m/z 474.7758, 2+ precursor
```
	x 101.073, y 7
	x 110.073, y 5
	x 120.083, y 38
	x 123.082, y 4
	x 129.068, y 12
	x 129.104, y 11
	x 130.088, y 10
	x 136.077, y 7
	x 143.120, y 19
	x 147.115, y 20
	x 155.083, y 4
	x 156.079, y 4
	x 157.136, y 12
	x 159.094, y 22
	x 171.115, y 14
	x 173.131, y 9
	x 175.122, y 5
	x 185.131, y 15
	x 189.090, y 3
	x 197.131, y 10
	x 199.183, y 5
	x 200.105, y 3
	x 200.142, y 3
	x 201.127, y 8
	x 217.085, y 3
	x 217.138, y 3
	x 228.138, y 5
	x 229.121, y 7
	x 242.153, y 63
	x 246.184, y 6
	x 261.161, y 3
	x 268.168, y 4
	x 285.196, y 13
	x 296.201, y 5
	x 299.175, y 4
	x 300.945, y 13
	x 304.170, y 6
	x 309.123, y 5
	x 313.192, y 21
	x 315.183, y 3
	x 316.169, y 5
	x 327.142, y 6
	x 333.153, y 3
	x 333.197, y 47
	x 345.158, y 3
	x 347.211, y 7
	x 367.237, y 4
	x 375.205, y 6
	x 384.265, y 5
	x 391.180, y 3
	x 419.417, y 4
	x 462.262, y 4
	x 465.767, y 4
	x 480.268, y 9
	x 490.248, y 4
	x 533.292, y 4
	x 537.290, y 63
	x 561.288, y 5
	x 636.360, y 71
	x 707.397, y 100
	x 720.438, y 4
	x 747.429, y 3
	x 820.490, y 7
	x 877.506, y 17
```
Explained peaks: y(1)+ +K 147.115, y(2)+ +W 333.197, y(3)+ +F 480.268, y(4)+ +G 537.290, y(5)+ +V 636.360, y(6)+ +A 707.397, y(7)+ +L 820.490, y(8)+ +G 877.506, b(2)+ +AG 129.068, b(3)+ +L 242.153, b(4)+ +A 313.192, y(1)-H2O+ 129.104, y(1)-NH3+ 130.088, y(2)-NH3+ 316.169, a(2)+ 101.073, a(4)+ 285.196, parent-H2O++ 465.767, int. GL-CO 143.120, int. LA-CO 157.136, int. GL 171.115, int. LA 185.131, int. AVG 228.138, int. VGF 304.170, int. AVGF 375.205, int. GFW 391.180, imm(F) 120.083, imm(W) 159.094
Candidate sequences:
1. AGLAVGFWK, probability 0.99
Chemical formula: C47H69N11O10
Monoisotopic mass: 947.5229 Da
Share of listed intensity explained: 77%
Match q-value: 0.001
Neutral mass: 947.537 Da
Order taken from the database: none

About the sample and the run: Sample details: material: bacterial cells; medium: meat simulation medium; time: exponential growth phase. Protein cleavage by trypsin. Peptides were fragmented with HCD and the spectra were recorded on Q Exactive HF-X.